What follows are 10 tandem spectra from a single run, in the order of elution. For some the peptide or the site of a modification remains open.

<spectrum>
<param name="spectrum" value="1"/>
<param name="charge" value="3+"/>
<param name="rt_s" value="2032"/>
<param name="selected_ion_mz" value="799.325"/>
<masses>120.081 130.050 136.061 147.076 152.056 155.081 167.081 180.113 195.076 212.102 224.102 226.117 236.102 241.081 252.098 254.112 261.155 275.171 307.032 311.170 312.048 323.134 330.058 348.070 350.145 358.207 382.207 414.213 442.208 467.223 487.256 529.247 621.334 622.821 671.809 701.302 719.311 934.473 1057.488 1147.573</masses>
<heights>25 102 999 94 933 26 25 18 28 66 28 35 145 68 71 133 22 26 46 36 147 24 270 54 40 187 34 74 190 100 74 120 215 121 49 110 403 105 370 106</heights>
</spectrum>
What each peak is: nothing assigned
Best match: none found

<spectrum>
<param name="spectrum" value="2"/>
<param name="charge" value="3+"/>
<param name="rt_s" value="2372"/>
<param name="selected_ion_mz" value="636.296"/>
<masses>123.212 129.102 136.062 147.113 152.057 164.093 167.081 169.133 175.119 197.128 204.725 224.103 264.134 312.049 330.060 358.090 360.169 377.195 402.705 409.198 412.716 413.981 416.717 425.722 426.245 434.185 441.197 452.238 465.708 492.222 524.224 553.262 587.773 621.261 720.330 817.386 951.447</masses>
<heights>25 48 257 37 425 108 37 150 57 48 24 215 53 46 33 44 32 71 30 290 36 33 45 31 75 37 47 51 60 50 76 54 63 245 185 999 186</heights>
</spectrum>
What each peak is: internal PV-CO 169.13, y1 175.12, internal PV 197.13, y3-NH3 360.17, y3 377.20, y7^2 409.20, b8-H3PO4^2 425.72, b4-H3PO4 426.25, internal PVED 441.20, b8-H2O^2 465.71, y4 492.22, b4 524.22, y5 621.26, y6 720.33, y7 817.39
Best match: VTRS(ph)PPETAAPVEDMAR - fair / VT(ph)RSPPETAAPVEDMAR - speculative / VTRSPPET(ph)AAPVEDMAR - speculative

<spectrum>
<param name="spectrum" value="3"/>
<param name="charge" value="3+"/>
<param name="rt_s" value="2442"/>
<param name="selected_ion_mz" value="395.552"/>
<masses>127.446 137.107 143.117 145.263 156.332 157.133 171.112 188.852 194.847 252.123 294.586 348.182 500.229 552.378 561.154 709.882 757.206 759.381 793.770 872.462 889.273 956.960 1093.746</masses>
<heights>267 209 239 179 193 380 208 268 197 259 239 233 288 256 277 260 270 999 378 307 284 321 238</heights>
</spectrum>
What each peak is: nothing assigned
Best match: no confident match

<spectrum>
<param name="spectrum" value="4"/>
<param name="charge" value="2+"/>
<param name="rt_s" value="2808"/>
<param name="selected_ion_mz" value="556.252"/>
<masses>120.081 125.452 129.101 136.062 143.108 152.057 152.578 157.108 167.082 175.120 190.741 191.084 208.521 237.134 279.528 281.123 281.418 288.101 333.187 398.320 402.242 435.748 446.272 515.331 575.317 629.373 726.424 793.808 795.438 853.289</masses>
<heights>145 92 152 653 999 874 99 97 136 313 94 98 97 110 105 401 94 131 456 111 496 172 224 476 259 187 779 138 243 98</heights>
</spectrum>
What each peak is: y1-H2O 157.11, y1 175.12, a2 191.08, b3-H3PO4 288.10, y3 402.24, y4 515.33, y5 629.37, y6 726.42, y7-H3PO4 795.44
Best match: SMS(ph)PNLLNR - good / S(ph)MSPNLLNR - speculative
Modified residues: phosphorylation on S3
Monoisotopic mass: 1110.4893 Da
From protein: Meiosis regulator and mRNA stability factor 1 (MARF1, Q9Y4F3)
Protein positions: 758-766
Residues whose order the peaks leave open: S1-S3, L7-N8

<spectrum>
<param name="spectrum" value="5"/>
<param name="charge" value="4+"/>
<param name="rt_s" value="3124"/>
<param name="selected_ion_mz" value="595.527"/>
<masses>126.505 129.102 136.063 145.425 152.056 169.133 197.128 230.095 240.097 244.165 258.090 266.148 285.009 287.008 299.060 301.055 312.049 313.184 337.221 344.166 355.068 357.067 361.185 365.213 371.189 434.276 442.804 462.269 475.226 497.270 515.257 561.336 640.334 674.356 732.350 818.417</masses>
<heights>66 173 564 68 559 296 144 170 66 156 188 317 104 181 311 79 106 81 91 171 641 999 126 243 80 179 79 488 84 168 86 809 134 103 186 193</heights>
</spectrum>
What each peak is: y1-H2O 129.10, a2 169.13, b2 197.13, y2 244.17, internal PPA 266.15, y3-H3PO4 313.18, a4 337.22, b4 365.21, a5 434.28, b5 462.27, y9^2 475.23, y5-H3PO4 497.27, b6 561.34, y15-H3PO4^2 732.35, b8 818.42
Best match: VPPAPVPC(cam)PPPS(ph)PGPSAVPSS(ph)PK - fair / VPPAPVPC(cam)PPPSPGPS(ph)AVPSS(ph)PK - speculative / VPPAPVPC(cam)PPPS(ph)PGPSAVPS(ph)SPK - speculative
From protein: BAG family molecular chaperone regulator 3 (BAG3, O95817)
Protein positions: 366-388

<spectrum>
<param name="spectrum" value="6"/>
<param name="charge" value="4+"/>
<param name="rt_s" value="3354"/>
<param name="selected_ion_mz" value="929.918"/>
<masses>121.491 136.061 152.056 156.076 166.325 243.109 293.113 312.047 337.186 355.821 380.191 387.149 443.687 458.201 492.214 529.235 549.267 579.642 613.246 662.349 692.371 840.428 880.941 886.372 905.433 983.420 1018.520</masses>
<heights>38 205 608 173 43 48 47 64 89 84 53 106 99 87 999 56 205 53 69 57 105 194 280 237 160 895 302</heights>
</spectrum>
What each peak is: nothing assigned
Best match: unassigned

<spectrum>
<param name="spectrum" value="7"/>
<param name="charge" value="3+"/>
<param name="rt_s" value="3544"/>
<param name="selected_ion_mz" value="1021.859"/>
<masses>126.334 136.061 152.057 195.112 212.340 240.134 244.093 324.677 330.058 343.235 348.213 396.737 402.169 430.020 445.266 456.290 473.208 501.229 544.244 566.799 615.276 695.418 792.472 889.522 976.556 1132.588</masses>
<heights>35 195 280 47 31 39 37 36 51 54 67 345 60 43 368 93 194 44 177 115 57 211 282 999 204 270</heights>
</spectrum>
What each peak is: internal PP 195.11, b3-H2O 240.13, internal NE 244.09, y7^2 348.21, y8^2 396.74, y9^2 445.27, y4 456.29, y7 695.42, y8 792.47, y9 889.52, y10 976.56
Best match: LSGINEIPRPFS(ph)PPVTSNTSPPPAAPLAR - tentative / LSGINEIPRPFSPPVTS(ph)NTSPPPAAPLAR - speculative

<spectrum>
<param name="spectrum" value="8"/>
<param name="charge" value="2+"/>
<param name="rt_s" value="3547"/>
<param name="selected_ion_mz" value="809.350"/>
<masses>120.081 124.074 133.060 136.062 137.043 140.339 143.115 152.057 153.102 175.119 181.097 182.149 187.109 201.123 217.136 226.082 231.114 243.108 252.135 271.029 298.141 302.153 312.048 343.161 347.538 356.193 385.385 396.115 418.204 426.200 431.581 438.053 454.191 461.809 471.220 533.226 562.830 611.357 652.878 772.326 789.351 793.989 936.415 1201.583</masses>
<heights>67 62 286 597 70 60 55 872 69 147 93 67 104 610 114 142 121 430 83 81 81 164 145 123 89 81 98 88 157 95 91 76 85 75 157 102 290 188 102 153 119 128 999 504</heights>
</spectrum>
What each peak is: nothing assigned
Best match: no reliable match

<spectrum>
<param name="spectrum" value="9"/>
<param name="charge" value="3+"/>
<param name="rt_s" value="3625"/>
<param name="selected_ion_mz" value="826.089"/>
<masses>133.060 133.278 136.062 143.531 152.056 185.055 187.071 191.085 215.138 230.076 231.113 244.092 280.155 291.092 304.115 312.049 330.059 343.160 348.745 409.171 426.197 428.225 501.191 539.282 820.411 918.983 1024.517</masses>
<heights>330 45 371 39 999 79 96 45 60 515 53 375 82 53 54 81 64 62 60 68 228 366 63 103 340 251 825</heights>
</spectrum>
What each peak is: nothing assigned
Best match: not identified

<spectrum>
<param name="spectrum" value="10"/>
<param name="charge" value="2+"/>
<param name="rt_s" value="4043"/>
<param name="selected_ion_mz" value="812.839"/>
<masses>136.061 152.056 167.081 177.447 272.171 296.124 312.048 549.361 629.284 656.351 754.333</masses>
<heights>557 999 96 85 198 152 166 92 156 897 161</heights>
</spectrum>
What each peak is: y2 272.17, y6-H3PO4 656.35, y6 754.33
Best match: (pyro)-QMPSESLDPAFS(ph)PR - tentative

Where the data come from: The material is from Homo sapiens. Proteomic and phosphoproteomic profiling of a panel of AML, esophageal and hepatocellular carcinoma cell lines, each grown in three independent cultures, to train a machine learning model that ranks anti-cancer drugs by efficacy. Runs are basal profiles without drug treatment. Experimental condition: material: cancer cell line. Cleaved with trypsin. The measurements were made on Q Exactive Plus.